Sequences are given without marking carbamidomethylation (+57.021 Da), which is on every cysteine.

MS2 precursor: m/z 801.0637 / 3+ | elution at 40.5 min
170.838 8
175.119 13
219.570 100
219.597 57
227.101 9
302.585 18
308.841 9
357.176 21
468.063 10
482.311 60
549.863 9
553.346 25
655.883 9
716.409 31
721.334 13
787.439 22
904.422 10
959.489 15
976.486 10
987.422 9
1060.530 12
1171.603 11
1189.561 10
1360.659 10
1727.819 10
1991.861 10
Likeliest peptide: AGIDIVTNPEAMETGDAYAPPIR - very likely, 90%
PTMs: none
Monoisotopic mass: 2400.1631 Da
Mass error: +2.6 ppm
Share of listed intensity explained: 42%
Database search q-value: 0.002
Precursor neutral mass: 2400.169 Da
Order not fixed by the main ion series: A1-D4, I5-M12, G15-D16, P20-I22
Peak assignments: 175.12 -> y1; 227.10 -> int PE; 357.18 -> b4; 482.31 -> y4; 553.35 -> y5; 716.41 -> y6; 787.44 -> y7; 959.49 -> y9; 1060.53 -> y10; 1189.56 -> y11

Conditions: Taxon: Toxoplasma gondii RH. Experimental condition: strain: RH TIR1; material: tachyzoites grown in human foreskin fibroblasts; genotype: VMP1 auxin-inducible degron, HA-tagged; treatment: no auxin (IAA); time: 48 h post-infection; extract: anti-HA immunoprecipitate. Proteins were proteolysed with trypsin. Measured on Q Exactive HF (HCD).